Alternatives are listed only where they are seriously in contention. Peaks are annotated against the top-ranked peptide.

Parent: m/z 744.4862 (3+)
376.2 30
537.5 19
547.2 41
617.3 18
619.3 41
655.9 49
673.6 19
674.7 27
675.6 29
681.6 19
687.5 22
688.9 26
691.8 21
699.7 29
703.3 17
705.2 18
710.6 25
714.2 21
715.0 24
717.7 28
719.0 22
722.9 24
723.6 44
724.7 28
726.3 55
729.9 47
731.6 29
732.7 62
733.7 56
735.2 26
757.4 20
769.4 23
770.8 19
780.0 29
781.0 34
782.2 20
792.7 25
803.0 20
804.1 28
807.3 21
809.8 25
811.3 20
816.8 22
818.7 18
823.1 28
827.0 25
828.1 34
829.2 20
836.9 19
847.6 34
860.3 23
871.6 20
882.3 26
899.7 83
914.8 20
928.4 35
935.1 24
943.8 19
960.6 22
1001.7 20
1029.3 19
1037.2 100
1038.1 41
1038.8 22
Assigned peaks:
y1	376.2
y3	847.6
y4	960.6
y6^2	619.3
y7^2	675.6
b12^2	928.4
Top hit: [TMT6plex]-VNVNLLIYLLNK[TMT6plex]K[TMT6plex]
Confidence: 99%
Calculated mass: 2230.4385 Da | Intensity explained: 10% | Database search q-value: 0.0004 | Protein match: Ras GTPase-activating-like protein IQGAP2 (IQGAP2, Q13576) | Residues: 1559-1571 | Precursor neutral mass: 2230.437 Da

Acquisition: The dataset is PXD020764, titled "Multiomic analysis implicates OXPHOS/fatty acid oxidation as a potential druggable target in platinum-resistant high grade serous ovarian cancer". The sample originates from Homo sapiens. Experimental condition: material: cells; health: high grade serous ovarian cancer; extract: acetyl-lysine peptide enrichment (acetylome); multiplexed conditions: cell line pairs (platinum-sensitive and resistant), carboplatin 8 h, 24 h or vehicle, plus bridge channel. The digestion used trypsin. Fragment spectra were generated by CID and measured on Orbitrap Fusion. Expect fragment mass errors of up to 0.5 m/z.